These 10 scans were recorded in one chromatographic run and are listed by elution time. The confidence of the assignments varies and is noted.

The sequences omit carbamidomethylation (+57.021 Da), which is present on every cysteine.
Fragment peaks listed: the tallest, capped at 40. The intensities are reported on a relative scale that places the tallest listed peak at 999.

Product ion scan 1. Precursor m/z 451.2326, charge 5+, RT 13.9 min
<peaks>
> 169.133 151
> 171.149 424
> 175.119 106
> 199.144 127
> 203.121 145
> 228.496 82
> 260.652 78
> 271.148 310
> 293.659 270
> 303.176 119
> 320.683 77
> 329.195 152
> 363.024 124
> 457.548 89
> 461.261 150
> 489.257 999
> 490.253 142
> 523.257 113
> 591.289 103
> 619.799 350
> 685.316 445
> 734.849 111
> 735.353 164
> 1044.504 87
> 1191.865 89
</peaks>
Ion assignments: int. VV-CO = 171.149; y1 = 175.119; int. VV = 199.144; b5 2+ = 293.659; a4 = 461.261; b4 = 489.257; y14 3+ = 523.257; y10 2+ = 591.289; y11 2+ = 619.799; y12 2+ = 685.316; y13 2+ = 734.849; y13 2+ iso1 = 735.353; y9 = 1044.504
Best match: FRGQPVVVMGHEKGHDTTTR - probable
Precursor error: -0.6 ppm; Cleavages seen: 9 of 19; Measured neutral mass: 2251.127 Da; Residues the ladder does not order: F1-Q4, E12-T19

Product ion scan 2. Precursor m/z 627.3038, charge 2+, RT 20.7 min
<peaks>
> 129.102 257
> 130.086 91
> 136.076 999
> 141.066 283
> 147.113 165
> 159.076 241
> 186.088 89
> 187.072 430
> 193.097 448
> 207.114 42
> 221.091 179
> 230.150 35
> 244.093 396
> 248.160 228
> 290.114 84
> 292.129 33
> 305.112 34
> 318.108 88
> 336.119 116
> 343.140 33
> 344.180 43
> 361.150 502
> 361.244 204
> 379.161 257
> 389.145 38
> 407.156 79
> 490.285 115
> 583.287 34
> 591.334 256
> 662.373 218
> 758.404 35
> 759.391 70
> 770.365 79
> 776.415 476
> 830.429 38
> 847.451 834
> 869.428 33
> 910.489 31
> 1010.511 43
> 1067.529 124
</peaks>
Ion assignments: y1-H2O = 129.102; y1-NH3 = 130.086; Imm-Y = 136.076; y1 = 147.113; a2 = 159.076; int. AN = 186.088; b2 = 187.072; int. GY-CO = 193.097; int. GY = 221.091; y2-H2O = 230.150; b3 = 244.093; y2 = 248.160; int. GYA = 292.129; int. DGY = 336.119; int. TEL = 344.180; y3 = 361.244; a4 = 379.161; b4-H2O = 389.145; b4 = 407.156; y4 = 490.285; y5 = 591.334; y6 = 662.373; y7-H2O = 758.404; y7-NH3 = 759.391; y7 = 776.415; y8-NH3 = 830.429; y8 = 847.451; y9 = 1010.511; y10 = 1067.529
Best match: ADGYANATELTK - confident
Precursor error: -0.4 ppm; Cleavages seen: 10 of 11; Measured neutral mass: 1252.593 Da; Residues the ladder does not order: A1-D2

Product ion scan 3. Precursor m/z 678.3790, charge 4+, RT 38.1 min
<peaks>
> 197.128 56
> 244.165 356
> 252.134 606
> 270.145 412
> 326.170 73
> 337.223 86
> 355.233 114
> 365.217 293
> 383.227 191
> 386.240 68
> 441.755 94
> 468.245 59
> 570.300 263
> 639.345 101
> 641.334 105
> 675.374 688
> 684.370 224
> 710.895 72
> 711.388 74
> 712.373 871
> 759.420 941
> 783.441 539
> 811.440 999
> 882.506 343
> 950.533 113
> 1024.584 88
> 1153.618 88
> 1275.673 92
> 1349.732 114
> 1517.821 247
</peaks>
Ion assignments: int. VP = 197.128; y2 = 244.165; int. PAT-H2O = 252.134; int. PAT = 270.145; int. PVE = 326.170; int. PAPV = 365.217; int. PATI = 383.227; y4 = 386.240; y9 2+ = 441.755; int. PVEAA = 468.245; b6 = 570.300; b7 = 641.334; y14 2+ = 675.374; y15 2+ = 710.895; b8 = 712.373; y16 2+ = 759.420; b9 = 811.440; y9 = 882.506; y20 2+ = 950.533; y11 = 1024.584; y12 = 1153.618; y14 = 1349.732; y16 = 1517.821
Best match: ARGLGDAAVPATIPAPVEAAPAKAEAAPK - probable
Precursor error: +2.0 ppm; Cleavages seen: 12 of 28; Measured neutral mass: 2709.487 Da; Residues the ladder does not order: A1-D6, P10-I13, P16-V17, P21-E25, P28-K29

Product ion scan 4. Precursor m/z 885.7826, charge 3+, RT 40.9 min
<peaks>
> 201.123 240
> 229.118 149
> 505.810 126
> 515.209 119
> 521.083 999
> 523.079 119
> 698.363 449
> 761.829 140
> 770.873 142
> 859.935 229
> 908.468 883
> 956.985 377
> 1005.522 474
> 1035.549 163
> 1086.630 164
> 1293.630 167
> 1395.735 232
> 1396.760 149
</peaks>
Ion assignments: b2 = 201.123; int. DL = 229.118; y12 2+ = 698.363; y15 2+ = 859.935; y16 2+ = 908.468; y17 2+ = 956.985; y18 2+ = 1005.522; y12 = 1395.735
Best match: LSSDAATPPPPPEPPPEEPFRADLK - probable
Precursor error: +1.2 ppm; Cleavages seen: 6 of 24; Measured neutral mass: 2654.326 Da; Residues the ladder does not order: L1-S2, S3-T7, P11-E13, P14-K25

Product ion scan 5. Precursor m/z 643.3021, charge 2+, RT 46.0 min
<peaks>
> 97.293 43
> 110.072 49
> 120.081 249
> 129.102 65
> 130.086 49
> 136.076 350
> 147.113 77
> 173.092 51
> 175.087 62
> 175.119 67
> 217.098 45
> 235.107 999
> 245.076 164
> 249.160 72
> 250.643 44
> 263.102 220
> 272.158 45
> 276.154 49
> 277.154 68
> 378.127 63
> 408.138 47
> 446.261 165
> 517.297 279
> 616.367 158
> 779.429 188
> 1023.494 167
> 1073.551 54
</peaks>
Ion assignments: Imm-F = 120.081; y1-H2O = 129.102; y1-NH3 = 130.086; Imm-Y = 136.076; y1 = 147.113; a2 = 235.107; int. DE = 245.076; y5-NH3 2+ = 250.643; b2 = 263.102; y2 = 276.154; b3 = 378.127; int. DEY = 408.138; y4 = 446.261; y5 = 517.297; y6 = 616.367; y7 = 779.429; y9 = 1023.494
Best match: DFDEYVAGLEK - confident
Precursor error: +1.7 ppm; Cleavages seen: 8 of 10; Measured neutral mass: 1284.590 Da; Residues the ladder does not order: D1-F2, G8-L9

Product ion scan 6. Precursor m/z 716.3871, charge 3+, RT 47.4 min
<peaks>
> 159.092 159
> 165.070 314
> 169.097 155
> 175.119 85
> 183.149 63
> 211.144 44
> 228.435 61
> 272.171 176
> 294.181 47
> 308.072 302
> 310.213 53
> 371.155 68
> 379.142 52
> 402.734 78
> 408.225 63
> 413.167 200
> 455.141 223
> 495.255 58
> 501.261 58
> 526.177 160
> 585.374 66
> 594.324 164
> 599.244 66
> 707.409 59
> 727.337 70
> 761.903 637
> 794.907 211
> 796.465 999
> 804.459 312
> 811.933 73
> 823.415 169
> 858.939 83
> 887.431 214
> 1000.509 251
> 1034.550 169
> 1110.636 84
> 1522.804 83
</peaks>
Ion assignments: y2 = 294.181; int. PIV = 310.213; int. PSGE = 371.155; y7 2+ = 402.734; y3 = 408.225; y4 = 495.255; y5 = 594.324; y6 = 707.409; y7 = 804.459; b9 = 887.431; b10 = 1000.509; y9 = 1034.550
Best match: GLM(ox)AKPSGEIIETPIVSNFK - probable
Precursor error: +2.4 ppm; Cleavages seen: 9 of 19; Measured neutral mass: 2146.139 Da; Residues the ladder does not order: G1-E9, E12-T13, F19-K20
Likely also present: M(ox)CFAVPAEDWKPNPVLTR [z=3] - y1 = 175.119; b2 = 308.072; b3 = 455.141; b4 = 526.177; y5 = 585.374; y7 = 796.465; y9 = 1110.636; y13 = 1522.804

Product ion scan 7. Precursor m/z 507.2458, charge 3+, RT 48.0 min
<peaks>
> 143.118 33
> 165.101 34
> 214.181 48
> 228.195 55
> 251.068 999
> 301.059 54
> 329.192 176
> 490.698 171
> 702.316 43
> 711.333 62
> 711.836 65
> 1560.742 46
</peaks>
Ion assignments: y3 2+ = 165.101; y3 = 329.192
Best match: HPFGFHGHHHGPR - possible
Measured neutral mass: 1518.716 Da

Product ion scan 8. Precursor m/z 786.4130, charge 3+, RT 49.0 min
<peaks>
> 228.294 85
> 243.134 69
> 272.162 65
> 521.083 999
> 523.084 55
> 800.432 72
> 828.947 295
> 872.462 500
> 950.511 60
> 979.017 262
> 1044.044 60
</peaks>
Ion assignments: int. LE = 243.134; b3 = 272.162; y14 2+ = 800.432; y15 2+ = 828.947; y16 2+ = 872.462; y8 = 950.511; y19 2+ = 979.017
Best match: SALEGGVSGPPENVLFVATSNRR - probable
Precursor error: +1.5 ppm; Cleavages seen: 6 of 22; Measured neutral mass: 2356.217 Da; Residues the ladder does not order: S1-L3, G5-V7, P10-L15, F16-R23

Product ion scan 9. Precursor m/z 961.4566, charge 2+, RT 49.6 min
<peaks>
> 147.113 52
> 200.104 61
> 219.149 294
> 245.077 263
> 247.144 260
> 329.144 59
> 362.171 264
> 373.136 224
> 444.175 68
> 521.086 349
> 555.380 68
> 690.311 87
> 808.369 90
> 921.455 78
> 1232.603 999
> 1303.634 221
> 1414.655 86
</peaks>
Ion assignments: y1 = 147.113; int. QA = 200.104; a2 = 219.149; int. DE = 245.077; b2 = 247.144; int. EQA = 329.144; b3 = 362.171; int. DEQ = 373.136; int. DEQA = 444.175; b6 = 690.311; y6 = 808.369; y7 = 921.455; y10 = 1232.603; y11 = 1303.634
Best match: FVDEQAPDVLCMQEIK - probable
Precursor error: +1.3 ppm; Cleavages seen: 7 of 15; Measured neutral mass: 1920.899 Da; Residues the ladder does not order: F1-V2, E4-Q5, P7-V9, C11-I15

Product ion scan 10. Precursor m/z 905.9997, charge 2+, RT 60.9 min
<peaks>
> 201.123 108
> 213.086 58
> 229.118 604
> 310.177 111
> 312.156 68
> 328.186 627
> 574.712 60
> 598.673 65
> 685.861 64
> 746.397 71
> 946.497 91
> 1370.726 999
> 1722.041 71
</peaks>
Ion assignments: a2 = 201.123; int. PD = 213.086; b2 = 229.118; b3-H2O = 310.177; int. PDV = 312.156; b3 = 328.186; y12 2+ = 685.861; y8 = 946.497; y12 = 1370.726
Best match: EVVIPDVITVQELSNR - probable
Precursor error: +0.7 ppm; Cleavages seen: 4 of 15; Measured neutral mass: 1809.985 Da; Residues the ladder does not order: E1-V2, P5-I8, T9-R16

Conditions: Organism(s): Caulobacter vibrioides. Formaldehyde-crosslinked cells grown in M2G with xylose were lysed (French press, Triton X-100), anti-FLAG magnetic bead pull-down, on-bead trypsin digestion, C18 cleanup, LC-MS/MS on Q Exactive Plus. Sample conditions: strain: NA1000 derivative; material: cells; extract: anti-FLAG co-immunoprecipitation after formaldehyde crosslinking. The enzyme used for digestion was trypsin. Run on Q Exactive Plus, fragmented with HCD.